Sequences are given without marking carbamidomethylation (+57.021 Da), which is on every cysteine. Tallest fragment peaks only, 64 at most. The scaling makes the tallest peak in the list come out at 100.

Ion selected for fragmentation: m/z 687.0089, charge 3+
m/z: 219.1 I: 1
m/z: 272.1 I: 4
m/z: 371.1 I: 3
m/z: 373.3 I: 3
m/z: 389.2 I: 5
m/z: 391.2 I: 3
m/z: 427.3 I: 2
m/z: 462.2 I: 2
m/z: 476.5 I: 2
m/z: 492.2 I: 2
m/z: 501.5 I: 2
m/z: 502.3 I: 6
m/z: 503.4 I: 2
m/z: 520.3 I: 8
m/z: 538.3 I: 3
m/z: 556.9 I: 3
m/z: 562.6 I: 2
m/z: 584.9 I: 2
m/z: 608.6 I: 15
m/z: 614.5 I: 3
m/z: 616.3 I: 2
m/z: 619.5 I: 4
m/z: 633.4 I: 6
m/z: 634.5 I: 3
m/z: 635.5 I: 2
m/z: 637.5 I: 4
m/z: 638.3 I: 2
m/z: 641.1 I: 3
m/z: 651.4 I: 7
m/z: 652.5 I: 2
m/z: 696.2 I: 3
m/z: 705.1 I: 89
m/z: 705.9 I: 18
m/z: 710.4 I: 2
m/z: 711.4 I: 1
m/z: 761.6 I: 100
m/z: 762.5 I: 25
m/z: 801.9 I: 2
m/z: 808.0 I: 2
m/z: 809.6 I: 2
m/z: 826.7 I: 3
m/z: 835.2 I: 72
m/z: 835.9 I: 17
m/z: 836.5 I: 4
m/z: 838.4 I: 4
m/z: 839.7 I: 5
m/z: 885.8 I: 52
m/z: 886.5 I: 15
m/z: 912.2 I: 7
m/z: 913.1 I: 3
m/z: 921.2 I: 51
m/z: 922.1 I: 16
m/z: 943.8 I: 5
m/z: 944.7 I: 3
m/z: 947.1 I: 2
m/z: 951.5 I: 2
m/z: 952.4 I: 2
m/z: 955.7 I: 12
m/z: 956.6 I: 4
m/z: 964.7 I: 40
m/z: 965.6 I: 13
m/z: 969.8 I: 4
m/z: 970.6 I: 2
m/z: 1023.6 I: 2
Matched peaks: 838.4 -> y6, 619.5 -> y10++, 705.1 -> y12++ +GN, 761.6 -> y13++ +I, 835.2 -> y14++ +F, 885.8 -> y15++ +T, 921.2 -> y16++ +A, 964.7 -> y17++ +S, 391.2 -> b4, 538.3 -> b5 +F, 651.4 -> b6 +I, 955.7 -> y17-H2O++, 272.1 -> b3-H2O, 520.3 -> b5-H2O, 633.4 -> b6-H2O, 634.5 -> b6-H2O 13C, 652.5 -> b6 13C
Ranking:
#1 MSATFIGNNTAIQEMFKR (confidence 0.99)
Mods: none | Molecular formula: C89H143N25O27S2 | Calculated monoisotopic mass: 2058.0027 Da | Error: +1.1 ppm | Matched intensity: 67%

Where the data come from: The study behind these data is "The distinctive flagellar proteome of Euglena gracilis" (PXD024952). The biological material was derived from Euglena gracilis. Sample details: strain: Z1; medium: Hutner's medium; material: flagellar fraction. Proteolytic enzyme: trypsin. Instrument used: LTQ Orbitrap Velos. Fragmentation used: CID. The fragment scans are low resolution (about ±0.5 m/z).